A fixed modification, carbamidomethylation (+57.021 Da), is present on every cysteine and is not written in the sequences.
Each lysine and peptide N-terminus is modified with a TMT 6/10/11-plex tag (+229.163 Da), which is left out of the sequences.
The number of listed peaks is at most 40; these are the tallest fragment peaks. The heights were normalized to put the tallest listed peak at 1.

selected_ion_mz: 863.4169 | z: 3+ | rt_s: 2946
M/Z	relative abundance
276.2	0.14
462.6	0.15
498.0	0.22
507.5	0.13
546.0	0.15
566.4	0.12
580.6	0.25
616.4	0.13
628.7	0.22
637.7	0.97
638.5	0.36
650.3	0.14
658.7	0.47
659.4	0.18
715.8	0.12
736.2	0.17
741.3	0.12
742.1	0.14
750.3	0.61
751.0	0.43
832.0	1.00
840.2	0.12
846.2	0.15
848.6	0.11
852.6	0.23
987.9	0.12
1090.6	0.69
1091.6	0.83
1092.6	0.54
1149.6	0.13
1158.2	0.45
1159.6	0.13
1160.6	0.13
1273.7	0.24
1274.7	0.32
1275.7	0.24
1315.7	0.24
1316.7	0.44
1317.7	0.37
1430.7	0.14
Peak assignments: 637.7 b10^2, 1090.6 y9, 750.3 b12^2, 658.7 y11^2 or y17^3, 580.6 b9^2, 1273.7 b10, 1315.7 y11, 628.7 b10-H2O^2, 546.0 y9^2, 276.2 y2, 650.3 y5, 616.4 b4, 1159.6 b9, 741.3 b12-H2O^2 or b12-NH3^2
Possible sequences:
  ASLN(deam)HSTAFNPQPQSQMQDTR (leaning, 75%)
  ASLNHSTAFN(deam)PQPQSQMQDTR (doubtful, 5%)
Too few site-determining ions to place the modification firmly.

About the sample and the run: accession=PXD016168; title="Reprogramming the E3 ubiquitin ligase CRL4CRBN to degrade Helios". Organism(s): Homo sapiens. Sample details: run type: fraction series; strain: Jurkat; material: cells; health: T-cell acute lymphoblastic leukemia cell line; time: 4 hours; tmt channels: vehicle (DMSO) x3, ALV1 1 µM, ALV2 1 µM; fraction: 12. The sample was digested using trypsin. The instrument in this experiment was Orbitrap Fusion Lumos; ions were fragmented by CID. Expect fragment mass errors of up to 0.5 m/z.